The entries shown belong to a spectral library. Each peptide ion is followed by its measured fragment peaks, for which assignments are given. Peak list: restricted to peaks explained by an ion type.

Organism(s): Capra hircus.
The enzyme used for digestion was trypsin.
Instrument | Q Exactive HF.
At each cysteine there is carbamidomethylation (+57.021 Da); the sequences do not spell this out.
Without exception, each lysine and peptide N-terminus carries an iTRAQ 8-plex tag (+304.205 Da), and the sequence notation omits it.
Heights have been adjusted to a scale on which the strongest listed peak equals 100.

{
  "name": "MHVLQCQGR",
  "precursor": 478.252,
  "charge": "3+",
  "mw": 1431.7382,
  "ions": [[101.071,4,"immonium Q"],[104.053,2,"immonium M"],[110.071,100,"immonium H"],[112.087,2,"immonium R-NH3"],[133.043,3,"immonium C(cam)"],[158.092,5,"y1-NH3"],[175.119,8,"y1"],[209.140,3,"int(HV-CO)"],[232.139,3,"y2"],[237.133,1,"int(HV)"],[242.150,2,"int(LQ)"],[287.158,23,"b2(2+)"],[289.097,5,"int(QC)"],[305.208,8,"intact tag"],[336.692,3,"b3(2+)"],[343.172,2,"y3-NH3"],[360.198,2,"y3"],[393.233,1,"b4(2+)"],[402.181,2,"int(LQC)"],[408.255,8,"a1"],[436.249,58,"b1"],[503.206,3,"y4-NH3"],[520.230,8,"y4"],[545.314,7,"a2"],[573.309,14,"b2"],[631.262,7,"y5-NH3"],[648.289,13,"y5"],[672.375,2,"b3"],[744.348,1,"y6-NH3"],[761.372,26,"y6"],[860.443,9,"y7"]]
}
Confidence: 99%

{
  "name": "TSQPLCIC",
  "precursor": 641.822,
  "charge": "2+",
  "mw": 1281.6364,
  "ions": [[101.071,6,"immonium Q"],[133.043,49,"immonium C(cam)"],[179.048,89,"y1"],[183.149,18,"int(PL-CO)"],[211.144,11,"int(PL)"],[274.121,10,"y2-H2O"],[292.133,20,"y2"],[305.210,8,"intact tag"],[371.173,15,"int(PLC)"],[406.257,20,"b1"],[475.282,16,"b2-H2O"],[493.286,20,"b2"],[593.351,16,"a3"],[603.337,32,"b3-H2O"],[621.347,100,"b3"],[718.396,6,"b4"],[831.484,19,"b5"],[963.518,7,"a6"],[991.520,5,"b6"]]
}
Confidence: 99%